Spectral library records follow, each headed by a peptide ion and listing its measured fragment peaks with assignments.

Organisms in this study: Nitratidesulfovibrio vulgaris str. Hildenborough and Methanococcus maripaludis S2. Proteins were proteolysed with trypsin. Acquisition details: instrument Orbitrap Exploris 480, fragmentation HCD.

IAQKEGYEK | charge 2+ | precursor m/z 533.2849
101.071 = 21% = immonium Q
129.103 = 85% = y1-H2O
130.087 = 17% = y1-NH3
147.113 = 51% = y1
157.134 = 36% = a2
175.119 = 14%
185.130 = 29% = b2
200.104 = 10% = internal AQ
234.146 = 10%
240.135 = 11%
244.130 = 10%
258.147 = 8% = y2-H2O
262.142 = 43%
313.188 = 11% = b3
347.206 = 28%
375.226 = 13%
387.189 = 35%
432.216 = 24% = y7-H2O^2+
432.712 = 48% = y7-NH3^2+
441.222 = 18% = y7^2+
459.224 = 11%
476.743 = 100% = y8^2+
496.241 = 26% = y4
501.259 = 10%
515.284 = 34%
516.268 = 9%
524.276 = 10% = parent-H2O^2+
524.775 = 15% = parent-NH3^2+
607.277 = 16% = y5-H2O
619.860 = 15%
625.286 = 39% = y5
675.378 = 11%
683.878 = 11%
684.381 = 29%
735.361 = 9%
753.381 = 68% = y6
863.435 = 13% = y7-H2O
864.412 = 36% = y7-NH3
881.439 = 48% = y7
952.475 = 64% = y8
Match confidence: firm

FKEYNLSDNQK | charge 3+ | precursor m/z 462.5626
102.055 = 2% = immonium E
120.081 = 7% = immonium F
129.066 = 4%
129.102 = 18% = y1-H2O
130.086 = 8% = y1-NH3
136.076 = 7% = immonium Y
147.113 = 27% = y1
157.061 = 4%
169.061 = 8%
185.166 = 2%
186.088 = 13%
213.161 = 2%
258.146 = 2% = y2-NH3
263.141 = 2%
270.124 = 4%
288.135 = 8%
298.119 = 7%
313.155 = 2%
316.130 = 3%
333.193 = 19%
349.154 = 2%
363.188 = 6%
375.693 = 2%
389.214 = 3% = y3
424.729 = 2%
444.225 = 100%
476.271 = 9%
504.243 = 6% = y4
508.288 = 3%
575.342 = 8%
591.274 = 15% = y5
593.343 = 5%
665.298 = 3% = b5-NH3
682.317 = 2% = b5
704.361 = 2% = y6
711.246 = 2%
738.405 = 22%
750.436 = 2%
778.423 = 2%
849.446 = 2%
Match confidence: firm

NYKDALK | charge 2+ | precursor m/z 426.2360
129.103 = 55% = y1-H2O
130.087 = 42% = y1-NH3
136.076 = 45% = immonium Y
146.061 = 10%
147.113 = 58% = y1
175.120 = 12%
188.071 = 6%
233.093 = 14%
244.131 = 7% = internal KD
250.120 = 70% = a2
260.198 = 10% = y2
278.115 = 8% = b2
315.168 = 6% = internal KDA
331.236 = 23% = y3
369.215 = 33% = y6^2+
374.207 = 48%
389.184 = 5% = b3-NH3
400.258 = 5%
403.725 = 23%
408.716 = 5%
409.241 = 8%
417.179 = 8%
417.723 = 42% = parent-NH3^2+
428.253 = 15% = y4-H2O
446.263 = 44% = y4
488.213 = 8%
503.230 = 5% = b4-H2O
504.212 = 8% = b4-NH3
521.237 = 17% = b4
556.350 = 8% = y5-H2O
574.359 = 100% = y5
575.248 = 7% = b5-NH3
591.317 = 6%
592.274 = 24% = b5
601.302 = 11%
654.352 = 8%
677.367 = 5% = a6
705.360 = 15% = b6
737.422 = 54% = y6
747.406 = 20%
Match confidence: firm